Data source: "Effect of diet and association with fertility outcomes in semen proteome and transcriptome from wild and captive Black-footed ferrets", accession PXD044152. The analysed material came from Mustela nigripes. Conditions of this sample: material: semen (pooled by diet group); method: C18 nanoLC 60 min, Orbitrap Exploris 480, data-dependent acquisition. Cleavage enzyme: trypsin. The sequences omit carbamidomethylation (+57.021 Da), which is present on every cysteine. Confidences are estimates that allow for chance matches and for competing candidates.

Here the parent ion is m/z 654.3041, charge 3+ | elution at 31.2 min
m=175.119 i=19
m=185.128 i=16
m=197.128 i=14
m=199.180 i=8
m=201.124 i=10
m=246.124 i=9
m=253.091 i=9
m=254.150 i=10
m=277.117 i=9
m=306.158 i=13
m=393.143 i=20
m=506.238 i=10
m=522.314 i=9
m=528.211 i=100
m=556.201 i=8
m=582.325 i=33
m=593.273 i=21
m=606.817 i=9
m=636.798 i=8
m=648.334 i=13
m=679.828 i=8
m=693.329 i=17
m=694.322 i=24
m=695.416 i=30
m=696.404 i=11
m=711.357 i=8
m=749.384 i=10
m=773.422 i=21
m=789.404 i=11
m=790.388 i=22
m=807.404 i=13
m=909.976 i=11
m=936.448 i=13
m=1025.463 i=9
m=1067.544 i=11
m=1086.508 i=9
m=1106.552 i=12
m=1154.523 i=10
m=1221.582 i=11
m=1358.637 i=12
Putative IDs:
* IASEMAHDAVELTSAEMR: fairly confident
Modifications: none
Formula: C80H133N23O30S2
Calculated mass: 1959.9030 Da
Precursor mass error: -6.4 ppm
Backbone bonds with an ion: 11 of 17
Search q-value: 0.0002
Fragment ions: {"y1": 175.119, "b2": 185.128, "b3-H2O": 254.150, "y2": 306.158, "y4": 506.238, "y5": 593.273, "y12(2+)": 679.828, "y6": 694.322, "y7-H2O": 789.404, "y7-NH3": 790.388, "y7": 807.404, "y8": 936.448, "b10": 1025.463, "y10": 1106.552, "b11": 1154.523, "y11": 1221.582, "y12": 1358.637}